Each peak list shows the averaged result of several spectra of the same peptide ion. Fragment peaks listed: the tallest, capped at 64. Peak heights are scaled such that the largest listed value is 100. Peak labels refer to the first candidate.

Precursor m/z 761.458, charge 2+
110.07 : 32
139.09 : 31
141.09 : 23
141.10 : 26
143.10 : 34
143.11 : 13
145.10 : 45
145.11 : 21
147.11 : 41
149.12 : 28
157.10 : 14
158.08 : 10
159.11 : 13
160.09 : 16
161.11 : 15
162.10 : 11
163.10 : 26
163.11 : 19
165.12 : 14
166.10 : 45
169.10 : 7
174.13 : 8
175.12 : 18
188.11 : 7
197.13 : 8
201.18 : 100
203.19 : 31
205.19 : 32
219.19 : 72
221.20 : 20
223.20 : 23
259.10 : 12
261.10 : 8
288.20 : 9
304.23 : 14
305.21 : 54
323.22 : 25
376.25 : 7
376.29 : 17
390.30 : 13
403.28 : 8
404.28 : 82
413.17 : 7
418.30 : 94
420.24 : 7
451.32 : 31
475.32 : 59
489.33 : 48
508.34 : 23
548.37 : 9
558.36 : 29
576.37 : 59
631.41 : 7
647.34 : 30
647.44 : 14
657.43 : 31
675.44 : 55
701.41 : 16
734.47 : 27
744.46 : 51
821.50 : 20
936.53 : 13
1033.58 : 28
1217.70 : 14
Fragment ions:
y1 +K(itraq8) 451.32
y2 +G 508.34
y5 +AEI 821.50
y6 +N(deam) 936.53
y7 +P 1033.58
b1 +(itraq8)-L 418.30
b2 +A 489.33
b4 +PN(deam) 701.41
a1 390.30
cleaved tag 305.21
Proposed sequence: (itraq8)-LAPN(deam)AEIGK(itraq8)
ID confidence: 0.99
Calculated monoisotopic mass: 1520.9024 Da | Bond coverage: 6 of 8 | Residues whose order the peaks leave open: A5-I7

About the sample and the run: The sample is from Escherichia coli. Fragmentation | HCD.